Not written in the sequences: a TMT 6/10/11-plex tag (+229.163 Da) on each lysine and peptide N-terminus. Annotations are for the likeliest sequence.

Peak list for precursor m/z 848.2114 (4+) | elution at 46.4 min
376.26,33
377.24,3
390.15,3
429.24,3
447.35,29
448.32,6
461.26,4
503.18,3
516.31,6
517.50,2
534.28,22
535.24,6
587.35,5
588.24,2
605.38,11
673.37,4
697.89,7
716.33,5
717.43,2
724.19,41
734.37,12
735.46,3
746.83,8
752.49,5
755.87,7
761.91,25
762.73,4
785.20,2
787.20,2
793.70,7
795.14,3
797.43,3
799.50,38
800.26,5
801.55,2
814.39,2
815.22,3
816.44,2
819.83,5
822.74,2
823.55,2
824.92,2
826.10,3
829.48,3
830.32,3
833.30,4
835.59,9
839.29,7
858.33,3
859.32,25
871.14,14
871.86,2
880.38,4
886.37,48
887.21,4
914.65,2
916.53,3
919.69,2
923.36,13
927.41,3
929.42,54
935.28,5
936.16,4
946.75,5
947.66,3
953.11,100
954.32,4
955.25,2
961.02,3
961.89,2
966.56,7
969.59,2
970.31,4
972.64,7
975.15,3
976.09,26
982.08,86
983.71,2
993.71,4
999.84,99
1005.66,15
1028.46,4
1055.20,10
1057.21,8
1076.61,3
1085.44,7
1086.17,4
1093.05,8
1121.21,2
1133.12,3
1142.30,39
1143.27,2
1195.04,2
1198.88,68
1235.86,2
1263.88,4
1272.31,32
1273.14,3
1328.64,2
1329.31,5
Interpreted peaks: 376.26 y1 +K, 447.35 y2 +A, 534.28 y3 +S, 605.38 y4 +A, 734.37 y5 +E, 966.56 b6, 761.91 b9(2+) +AKQ, 835.59 b10(2+) +F, 871.14 b11(2+) +A, 999.84 b13(2+) +EE, 1057.21 b14(2+) +N, 1142.30 b16(2+) +GL, 1198.88 b17(2+) +L, 1272.31 b18(2+) +F, 1328.64 b19(2+) +L, 516.31 y3-H2O, 587.35 y4-H2O, 829.48 y6-H2O, 377.24 y1 M+1, 448.32 y2 M+1, 517.50 y3-H2O M+1, 535.24 y3 M+1, 588.24 y4-H2O M+1, 735.46 y5 M+1
Assignment: DVTYEEAKQFAEENGLLFLEASAK 99%
Mods: only the fixed ones
Monoisotopic mass: 3388.8011 Da
Matched intensity: 39%
Cleavages seen: 14 of 23
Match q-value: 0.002
From protein: Ras-related protein Rab-14 (RAB14, P61106)
Protein positions: 133-156
Precursor neutral mass: 3388.816 Da
Residues whose order the peaks leave open: D1-E6, A7-Q9, G15-L16

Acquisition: In terms of species, the sample is from Homo sapiens. Digested with trypsin. Fragmentation: CID; instrument: Orbitrap Fusion Lumos. Low-resolution MS/MS; allow 0.5 m/z on fragment masses.